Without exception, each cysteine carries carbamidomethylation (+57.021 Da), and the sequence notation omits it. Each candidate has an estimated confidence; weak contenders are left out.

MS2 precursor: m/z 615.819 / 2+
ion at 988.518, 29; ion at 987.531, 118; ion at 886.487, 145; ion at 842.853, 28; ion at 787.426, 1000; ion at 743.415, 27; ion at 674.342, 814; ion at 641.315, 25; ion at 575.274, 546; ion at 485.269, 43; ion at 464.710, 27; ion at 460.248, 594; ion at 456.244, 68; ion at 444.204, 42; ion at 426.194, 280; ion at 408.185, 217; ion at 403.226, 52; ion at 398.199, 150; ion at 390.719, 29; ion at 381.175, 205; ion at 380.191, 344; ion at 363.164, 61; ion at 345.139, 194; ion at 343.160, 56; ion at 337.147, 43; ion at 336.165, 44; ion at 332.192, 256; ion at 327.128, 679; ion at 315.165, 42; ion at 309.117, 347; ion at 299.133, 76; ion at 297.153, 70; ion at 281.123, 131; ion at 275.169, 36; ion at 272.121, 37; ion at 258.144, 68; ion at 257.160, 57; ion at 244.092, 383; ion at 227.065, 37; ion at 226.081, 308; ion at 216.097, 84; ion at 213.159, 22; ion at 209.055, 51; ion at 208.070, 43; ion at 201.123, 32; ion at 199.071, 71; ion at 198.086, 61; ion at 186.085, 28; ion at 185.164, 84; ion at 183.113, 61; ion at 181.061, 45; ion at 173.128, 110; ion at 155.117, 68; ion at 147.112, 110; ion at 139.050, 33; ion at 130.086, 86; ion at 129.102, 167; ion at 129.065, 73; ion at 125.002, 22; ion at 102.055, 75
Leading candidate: ENTVIVDGAGQK 99%
Chemical formula: C51H87N15O20
Calculated monoisotopic mass: 1229.6252 Da
Bonds covered: 10 of 11
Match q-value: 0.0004
Precursor neutral mass: 1229.623 Da
Residues whose order the peaks leave open: E1-N2
Annotated peaks: a1 = 102.055 | internal-GA = 129.065 | y1-H2O = 129.102 | y1-NH3 = 130.086 | y1 = 147.112 | internal-TV-CO = 173.128 | internal-TV-H2O = 183.113 | internal-VI-CO = 185.164 | internal-GQ = 186.085 | internal-TV = 201.123 | internal-VI = 213.159 | a2 = 216.097 | b2-H2O = 226.081 | b2-NH3 = 227.065 | b2 = 244.092 | y2-H2O = 257.160 | y2-NH3 = 258.144 | internal-VDG = 272.121 | y2 = 275.169 | y3-NH3 = 315.165 | b3-H2O = 327.128 | y3 = 332.192 | internal-VDGA = 343.160 | b3 = 345.139 | y4 = 403.226 | b4-H2O = 426.194 | b4 = 444.204 | y5 = 460.248 | y10-H2O 2+ = 485.269 | y6 = 575.274 | y7 = 674.342 | y8 = 787.426 | y9 = 886.487 | y10 = 987.531

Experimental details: Protease for the digest: trypsin. The instrument used was Q Exactive. Fragments with a clear isotope pattern were recalculated as singly charged ions.